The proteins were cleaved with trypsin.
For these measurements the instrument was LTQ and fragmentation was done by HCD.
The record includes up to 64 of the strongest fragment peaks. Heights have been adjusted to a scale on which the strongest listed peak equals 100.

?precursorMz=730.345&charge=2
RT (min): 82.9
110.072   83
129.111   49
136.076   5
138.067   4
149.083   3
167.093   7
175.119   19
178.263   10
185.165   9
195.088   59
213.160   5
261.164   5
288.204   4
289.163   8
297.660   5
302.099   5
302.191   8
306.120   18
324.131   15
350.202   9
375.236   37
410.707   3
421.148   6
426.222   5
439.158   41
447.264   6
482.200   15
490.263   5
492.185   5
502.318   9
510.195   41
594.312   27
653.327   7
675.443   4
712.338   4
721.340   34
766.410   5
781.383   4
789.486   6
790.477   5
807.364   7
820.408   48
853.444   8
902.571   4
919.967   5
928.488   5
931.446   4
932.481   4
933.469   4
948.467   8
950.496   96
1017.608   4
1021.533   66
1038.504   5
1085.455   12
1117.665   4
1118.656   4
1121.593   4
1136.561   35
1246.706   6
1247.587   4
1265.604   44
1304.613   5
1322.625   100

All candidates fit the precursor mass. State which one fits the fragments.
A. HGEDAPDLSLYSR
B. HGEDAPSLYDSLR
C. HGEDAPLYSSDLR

(B)
Matched fragment ions of the b and y series: 11 for A, 18 for B and 13 for C.

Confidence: very strong
Fragment annotation: y1 (175.119) | y2 (288.204) | y3 (375.236) | y4 (490.263) | y5 (653.327) | y6 (766.410) | y7 (853.444) | y8 (950.496) | y9 (1021.533) | y10 (1136.561) | y11 (1265.604) | y12 (1322.625) | b2 (195.088) | b3 (324.131) | b4 (439.158) | b5 (510.195) | b8 (807.364) | b10 (1085.455) | y8-H2O (932.481) | y8-NH3 (933.469) | y11-H2O (1247.587) | y12-H2O (1304.613) | b3-H2O (306.120) | b4-H2O (421.148) | b5-H2O (492.185) | a2 (167.093) | a5 (482.200) | precursor-H2O²⁺ (721.340) | internal GED (302.099) | immonium H (110.072) | immonium Y (136.076)